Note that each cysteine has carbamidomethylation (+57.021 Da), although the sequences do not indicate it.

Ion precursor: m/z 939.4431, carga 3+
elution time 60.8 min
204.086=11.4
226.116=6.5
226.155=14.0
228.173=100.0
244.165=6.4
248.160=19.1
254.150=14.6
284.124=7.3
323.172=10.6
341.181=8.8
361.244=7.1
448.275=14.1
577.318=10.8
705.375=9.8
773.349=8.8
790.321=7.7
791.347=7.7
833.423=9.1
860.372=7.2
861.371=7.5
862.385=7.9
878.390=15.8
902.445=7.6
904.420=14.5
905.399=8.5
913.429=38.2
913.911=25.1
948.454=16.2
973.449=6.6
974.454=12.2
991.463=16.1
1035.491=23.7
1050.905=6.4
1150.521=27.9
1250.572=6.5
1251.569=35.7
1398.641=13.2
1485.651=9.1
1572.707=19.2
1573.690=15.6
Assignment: LSENTDFLAPGVSSFTDSN(deam)QQESITK - likely or LSENTDFLAPGVSSFTDSNQ(deam)QESITK - unlikely or LSENTDFALPGVSSFTDSN(deam)QQESITK - unlikely
From protein: SPARC-like protein 1 (SPARCL1, Q14515) | Protein positions: 134-159 | Species: Homo sapiens
Matched peaks (top candidate): 913.429 (y17(2+)) | 1251.569 (y11) | 1150.521 (y10) | 1035.491 (y9) | 1572.707 (y14) | 248.160 (y2) | 948.454 (y8) | 991.463 (b9) | 254.150 (int(PGV)) | 904.420 (y17-H2O(2+)) | 448.275 (y4) | 1398.641 (y12) | 974.454 (b9-NH3) | 577.318 (y5) | 705.375 (y6) | 833.423 (y7) | 1485.651 (y13) | 341.181 (int(PGVS)) | 790.321 (b7-NH3) | 361.244 (y3) | 973.449 (b9-H2O) | 226.116 (int(APG))

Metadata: Material from Homo sapiens was analysed. Proteolysis was carried out with trypsin. Precursor fragmentation: HCD.